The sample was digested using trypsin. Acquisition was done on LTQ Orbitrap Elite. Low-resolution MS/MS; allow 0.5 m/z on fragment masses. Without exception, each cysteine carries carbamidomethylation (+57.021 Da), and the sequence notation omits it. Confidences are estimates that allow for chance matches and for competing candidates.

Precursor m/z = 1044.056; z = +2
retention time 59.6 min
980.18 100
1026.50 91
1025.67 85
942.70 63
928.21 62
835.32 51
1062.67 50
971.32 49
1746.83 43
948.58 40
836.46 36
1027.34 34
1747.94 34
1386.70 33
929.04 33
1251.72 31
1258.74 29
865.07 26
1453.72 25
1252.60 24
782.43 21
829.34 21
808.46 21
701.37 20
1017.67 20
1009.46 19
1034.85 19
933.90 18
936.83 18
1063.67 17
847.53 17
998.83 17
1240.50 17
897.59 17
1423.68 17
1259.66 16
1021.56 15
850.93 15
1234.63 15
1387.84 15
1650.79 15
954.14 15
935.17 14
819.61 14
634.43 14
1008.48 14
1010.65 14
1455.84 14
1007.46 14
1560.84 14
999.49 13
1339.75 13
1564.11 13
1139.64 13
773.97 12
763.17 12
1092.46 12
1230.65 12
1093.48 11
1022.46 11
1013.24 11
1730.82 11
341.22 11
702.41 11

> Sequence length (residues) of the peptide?
Its length is 18 residues.

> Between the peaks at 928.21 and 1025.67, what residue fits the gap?
Gap: 97.46 | Match: proline (P) | Residue mass: 97.05

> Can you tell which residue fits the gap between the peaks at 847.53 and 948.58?
Taking the difference yields 101.05, in agreement with threonine (T), residue mass 101.05.

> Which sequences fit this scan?
RHLQVNVTNPVQCSLHGK (99%)

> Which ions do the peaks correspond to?
341.22 is y3+ | 634.43 is b5+ | 701.37 is y6+ | 702.41 is y6+ M+1 | 773.97 is b13++ | 819.61 is a7+ | 829.34 is y7+ | 847.53 is b7+ | 897.59 is y16++ | 928.21 is y8+ | 929.04 is y8+ M+1 | 942.70 is b16++ | 948.58 is b8+ | 971.32 is b17++ | 1007.46 is y9-H2O+ | 1008.48 is y9-NH3+ | 1025.67 is y9+ | 1062.67 is b9+ | 1063.67 is b9+ M+1 | 1139.64 is y10+ | 1240.50 is y11+ | 1258.74 is b11+ | 1259.66 is b11+ M+1 | 1339.75 is y12+ | 1386.70 is b12+ | 1387.84 is b12+ M+1 | 1453.72 is y13+ | 1746.83 is b15+ | 1747.94 is b15+ M+1

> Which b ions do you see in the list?
b5, b7, b8, b9, b11, b12, b13, b15, b16 and b17.